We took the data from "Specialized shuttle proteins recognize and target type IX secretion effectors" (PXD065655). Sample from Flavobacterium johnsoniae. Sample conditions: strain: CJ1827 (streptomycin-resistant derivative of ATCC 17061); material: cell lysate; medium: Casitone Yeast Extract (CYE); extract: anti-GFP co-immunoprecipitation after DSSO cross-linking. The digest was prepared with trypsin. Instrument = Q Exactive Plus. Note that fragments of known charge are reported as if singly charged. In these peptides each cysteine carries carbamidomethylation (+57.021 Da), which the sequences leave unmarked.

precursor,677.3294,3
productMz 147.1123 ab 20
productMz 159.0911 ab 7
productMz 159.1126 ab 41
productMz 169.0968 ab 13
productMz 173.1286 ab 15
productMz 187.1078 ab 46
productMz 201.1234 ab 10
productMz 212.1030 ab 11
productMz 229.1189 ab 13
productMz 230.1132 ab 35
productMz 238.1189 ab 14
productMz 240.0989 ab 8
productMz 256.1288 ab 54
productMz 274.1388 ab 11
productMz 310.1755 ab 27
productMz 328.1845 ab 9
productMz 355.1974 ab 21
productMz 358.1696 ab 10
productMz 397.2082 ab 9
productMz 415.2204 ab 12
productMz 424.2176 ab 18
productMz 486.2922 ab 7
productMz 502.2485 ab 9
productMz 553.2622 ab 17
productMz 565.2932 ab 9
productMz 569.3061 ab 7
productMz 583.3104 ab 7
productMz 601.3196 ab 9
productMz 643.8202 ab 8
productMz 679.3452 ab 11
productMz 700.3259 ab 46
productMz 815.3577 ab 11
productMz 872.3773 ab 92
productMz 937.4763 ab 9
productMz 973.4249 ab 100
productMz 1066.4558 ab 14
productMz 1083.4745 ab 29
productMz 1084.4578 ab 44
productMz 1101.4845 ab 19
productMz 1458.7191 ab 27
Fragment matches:
147.1123  y1 +K
310.1755  y2 +Y
424.2176  y3 +N
553.2622  y4 +E
700.3259  y5 +F
815.3577  y6 +D
872.3773  y7 +G
973.4249  y8 +T
1101.4845  y9 +Q
187.1078  b2 +VS
274.1388  b3 +S
486.2922  b5 +VL
601.3196  b6 +D
1083.4745  y9-H2O
1084.4578  y9-NH3
169.0968  b2-H2O
256.1288  b3-H2O
355.1974  b4-H2O
583.3104  b6-H2O
159.1126  a2
173.1286  internal-VT-CO
201.1234  internal-VT
212.1030  internal-TQ-H2O
229.1189  internal-LD
230.1132  internal-TQ
328.1845  internal-VLD
358.1696  internal-TQQ
415.2204  internal-SVLD
Candidate: VSSVLDVTQQTGDFENYK - 99%
Molecular formula: C88H136N22O33 | Intensity explained: 85% | Bond coverage: 13 of 17 | From protein: Outer membrane receptor proteins, mostly Fe transport (SAMN05444388_103133, A0A1M5KNR4) | Protein positions: 303-320 | Taxon: Flavobacterium johnsoniae